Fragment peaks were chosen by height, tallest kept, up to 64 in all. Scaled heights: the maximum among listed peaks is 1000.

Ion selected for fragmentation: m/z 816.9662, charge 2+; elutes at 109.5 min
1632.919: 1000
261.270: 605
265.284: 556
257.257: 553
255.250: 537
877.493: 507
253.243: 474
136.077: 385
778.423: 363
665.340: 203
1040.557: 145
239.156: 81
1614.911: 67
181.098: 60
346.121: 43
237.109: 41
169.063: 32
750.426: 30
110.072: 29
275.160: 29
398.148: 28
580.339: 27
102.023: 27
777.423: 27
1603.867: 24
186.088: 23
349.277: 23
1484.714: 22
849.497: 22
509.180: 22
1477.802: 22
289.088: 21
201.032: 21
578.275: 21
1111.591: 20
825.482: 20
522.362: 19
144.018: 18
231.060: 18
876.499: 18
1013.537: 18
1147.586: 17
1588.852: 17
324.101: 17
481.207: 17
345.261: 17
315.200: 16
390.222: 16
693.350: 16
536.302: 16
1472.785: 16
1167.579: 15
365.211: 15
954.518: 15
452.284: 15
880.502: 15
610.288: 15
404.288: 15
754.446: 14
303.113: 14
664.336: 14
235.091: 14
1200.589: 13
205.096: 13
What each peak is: 522.362 (y2 +AK(+304.21)), 754.446 (y4 +TM), 825.482 (y5 +A), 954.518 (y6 +E), 452.284 (b1 +(+304.21)-F), 580.339 (b3 +GA), 1111.591 (b8), 1632.919 (parent)
Match: (+304.21)-FGAVEATMAK(+304.21) - 90%
Modified residues: a TMTpro tag on the N-terminus and a TMTpro tag on K10
Formula: C61[13C]14H123N13[15N]4O20S
Theoretical neutral mass: 1631.9202 Da
Precursor error: -1.4 ppm
Explained intensity: 17%
Bonds covered: 6 of 9
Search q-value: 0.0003
Protein: Prostaglandin E synthase 2 (Ptges2, A0A8C2M156)
Protein's organism: Cricetulus griseus
Observed mass: 1631.918 Da
Order not fixed by the main ion series: G2-A3, T7-M8, A9-K10

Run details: Taxonomy: Cricetulus griseus. Conditions of this sample: run type: fraction series; strain: CHO-K1 GS; material: cells; extract: tryptic peptides, high pH reversed-phase fraction; fraction: fraction 3. Digestion protease: trypsin. Measured on timsTOF Pro.